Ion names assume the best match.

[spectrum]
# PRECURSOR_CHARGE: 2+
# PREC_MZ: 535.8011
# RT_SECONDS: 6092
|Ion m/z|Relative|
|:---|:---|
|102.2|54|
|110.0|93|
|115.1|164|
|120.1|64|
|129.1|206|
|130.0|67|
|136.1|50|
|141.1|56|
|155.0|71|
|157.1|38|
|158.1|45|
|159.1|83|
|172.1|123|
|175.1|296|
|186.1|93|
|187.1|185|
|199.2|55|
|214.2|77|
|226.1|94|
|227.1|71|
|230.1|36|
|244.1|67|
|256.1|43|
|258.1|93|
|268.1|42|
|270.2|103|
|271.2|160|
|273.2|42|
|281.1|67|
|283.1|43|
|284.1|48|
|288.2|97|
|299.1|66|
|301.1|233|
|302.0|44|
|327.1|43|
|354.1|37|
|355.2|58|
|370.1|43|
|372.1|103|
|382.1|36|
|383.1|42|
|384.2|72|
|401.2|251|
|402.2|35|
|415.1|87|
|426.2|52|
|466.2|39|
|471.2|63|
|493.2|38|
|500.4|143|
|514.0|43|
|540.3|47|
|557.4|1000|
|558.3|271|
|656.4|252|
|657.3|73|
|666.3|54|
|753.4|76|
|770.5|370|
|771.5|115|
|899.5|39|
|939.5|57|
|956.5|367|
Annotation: 115.1 [b1]; 157.1 [y1-H2O]; 158.1 [y1-NH3]; 172.1 [b2]; 175.1 [y1]; 270.2 [y2-H2O]; 271.2 [y2-NH3]; 273.2 [a3]; 283.1 [b3-H2O]; 288.2 [y2]; 301.1 [b3]; 384.2 [y3-NH3]; 401.2 [y3]; 402.2 [y3 isotope]; 415.1 [b4]; 500.4 [y4]; 540.3 [y5-NH3]; 557.4 [y5]; 558.3 [y5 isotope]; 656.4 [y6]; 657.3 [y6 isotope]; 753.4 [y7-NH3]; 770.5 [y7]; 771.5 [y7 isotope]; 899.5 [y8]; 939.5 [y9-NH3]; 956.5 [y9]
Peptide: [Carbamyl]-AGENVGVLLR
Chance of being right: 85%
Chemical formula: C45H79N15O15
Calculated monoisotopic mass: 1069.5880 Da
Error: -0.3 ppm
Bond coverage: 9 of 9
Taxon: Escherichia coli
Order not shown by the fragments: none

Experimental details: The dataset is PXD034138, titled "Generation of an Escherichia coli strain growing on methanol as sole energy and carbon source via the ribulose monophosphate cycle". Material from Escherichia coli was analysed. Sample conditions: material: cells. Proteins were subjected to digestion with trypsin. Instrument: Orbitrap Fusion Lumos. Fragment tolerance: 0.5 m/z.